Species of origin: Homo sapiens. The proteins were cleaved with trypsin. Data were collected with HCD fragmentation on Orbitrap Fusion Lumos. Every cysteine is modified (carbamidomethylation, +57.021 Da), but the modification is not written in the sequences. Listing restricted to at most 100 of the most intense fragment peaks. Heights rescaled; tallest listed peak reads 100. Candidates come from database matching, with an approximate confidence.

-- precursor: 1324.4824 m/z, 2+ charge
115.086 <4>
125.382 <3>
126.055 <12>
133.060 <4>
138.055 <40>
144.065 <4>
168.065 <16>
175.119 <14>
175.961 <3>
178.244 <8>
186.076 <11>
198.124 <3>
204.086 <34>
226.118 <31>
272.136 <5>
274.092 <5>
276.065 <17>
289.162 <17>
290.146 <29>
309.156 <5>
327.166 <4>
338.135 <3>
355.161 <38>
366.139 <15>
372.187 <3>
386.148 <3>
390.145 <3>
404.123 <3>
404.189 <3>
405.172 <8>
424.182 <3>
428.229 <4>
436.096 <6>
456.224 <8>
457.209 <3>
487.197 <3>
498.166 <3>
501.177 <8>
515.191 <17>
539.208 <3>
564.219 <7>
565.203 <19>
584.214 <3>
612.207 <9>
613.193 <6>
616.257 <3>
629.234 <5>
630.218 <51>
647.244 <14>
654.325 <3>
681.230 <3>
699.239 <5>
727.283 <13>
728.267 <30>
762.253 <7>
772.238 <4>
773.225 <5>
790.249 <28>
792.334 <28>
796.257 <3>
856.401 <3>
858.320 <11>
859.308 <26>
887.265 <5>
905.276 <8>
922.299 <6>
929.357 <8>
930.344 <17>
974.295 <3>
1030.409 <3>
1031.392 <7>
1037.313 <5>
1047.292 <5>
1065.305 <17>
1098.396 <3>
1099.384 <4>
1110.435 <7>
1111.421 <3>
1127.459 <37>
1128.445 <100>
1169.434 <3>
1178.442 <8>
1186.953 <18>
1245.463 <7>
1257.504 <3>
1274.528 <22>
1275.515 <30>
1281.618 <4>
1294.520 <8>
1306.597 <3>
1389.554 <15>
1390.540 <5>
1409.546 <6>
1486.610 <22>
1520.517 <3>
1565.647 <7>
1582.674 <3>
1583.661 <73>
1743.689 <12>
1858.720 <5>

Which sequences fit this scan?
  DCPQECDCPPNFPTAMYCDN(deam)R - 95%

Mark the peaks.
* 175.119 = y_1
* 290.146 = y_2
* 405.172 = y_3
* 565.203 = y_4
* 728.267 = y_5
* 859.308 = y_6
* 930.344 = y_7
* 1031.392 = y_8
* 1128.445 = y_9
* 1275.515 = y_10
* 1389.554 = y_11
* 1486.610 = y_12
* 1583.661 = y_13
* 792.334 = y_13²⁺
* 1743.689 = y_14
* 1858.720 = y_15
* 1186.953 = y_19²⁺
* 276.065 = b_2
* 501.177 = b_4
* 630.218 = b_5
* 790.249 = b_6
* 905.276 = b_7
* 1065.305 = b_8
* 1520.517 = b_12
* 272.136 = y_2-H2O
* 1110.435 = y_9-H2O
* 1111.421 = y_9-NH3
* 1257.504 = y_10-H2O
* 1565.647 = y_13-H2O
* 1178.442 = y_19-NH3²⁺
* 612.207 = b_5-H2O
* 613.193 = b_5-NH3
* 772.238 = b_6-H2O
* 773.225 = b_6-NH3
* 887.265 = b_7-H2O
* 1047.292 = b_8-H2O
* 762.253 = a_6
* 1037.313 = a_8
* 198.124 = internal PQ-CO
* 226.118 = internal PQ
* 309.156 = internal PPN
* 355.161 = internal PQE
* 386.148 = internal CPQ
* 436.096 = internal CDC
* 456.224 = internal PPNF
* 515.191 = internal CPQE
* 654.325 = internal PPNFPT

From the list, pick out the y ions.
y1, y2, y3, y4, y5, y6, y7, y8, y9, y10, y11, y12, y13, y14, y15 and y19.

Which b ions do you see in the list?
b2, b4, b5, b6, b7, b8 and b12.